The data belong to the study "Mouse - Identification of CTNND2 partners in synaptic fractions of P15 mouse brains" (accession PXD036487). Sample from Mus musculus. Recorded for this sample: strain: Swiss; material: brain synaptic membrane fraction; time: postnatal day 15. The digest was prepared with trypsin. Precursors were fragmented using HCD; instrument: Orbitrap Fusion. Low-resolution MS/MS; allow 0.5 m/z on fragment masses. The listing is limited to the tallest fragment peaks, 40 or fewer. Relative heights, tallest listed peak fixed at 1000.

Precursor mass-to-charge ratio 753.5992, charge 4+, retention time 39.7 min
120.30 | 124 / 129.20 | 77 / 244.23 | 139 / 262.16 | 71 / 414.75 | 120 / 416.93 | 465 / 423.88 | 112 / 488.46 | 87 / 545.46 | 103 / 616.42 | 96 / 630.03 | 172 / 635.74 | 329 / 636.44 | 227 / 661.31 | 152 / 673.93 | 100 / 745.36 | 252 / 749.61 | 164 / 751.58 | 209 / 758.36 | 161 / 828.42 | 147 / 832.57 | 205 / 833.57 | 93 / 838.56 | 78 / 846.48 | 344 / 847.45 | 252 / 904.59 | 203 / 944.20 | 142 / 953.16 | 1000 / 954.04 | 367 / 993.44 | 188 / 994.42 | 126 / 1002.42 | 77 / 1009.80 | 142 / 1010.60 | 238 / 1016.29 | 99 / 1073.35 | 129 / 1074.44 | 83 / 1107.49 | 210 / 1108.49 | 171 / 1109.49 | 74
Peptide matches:
- RVSVCAETFNPDEEEEDNDPRVVHPK, probability 90%
Molecular formula: C126H195N37O47S | Monoisotopic mass: 3010.3727 Da | Error: -1.7 ppm | Cleavages seen: 8 of 25 | Taxon: Mus musculus
Interpreted peaks:
y_2	244.23
y_7++	416.93
b_8++	423.88
b_6	616.42
y_16+++	635.74
y_17+++	673.93
b_7	745.36
b_8-H2O	828.42
y_7	832.57
y_7 M+1	833.57
b_8	846.48
y_15++	904.59
y_16++	953.16
b_9	993.44
b_9 M+1	994.42
y_17++	1009.80
b_10	1107.49
b_10 M+1	1108.49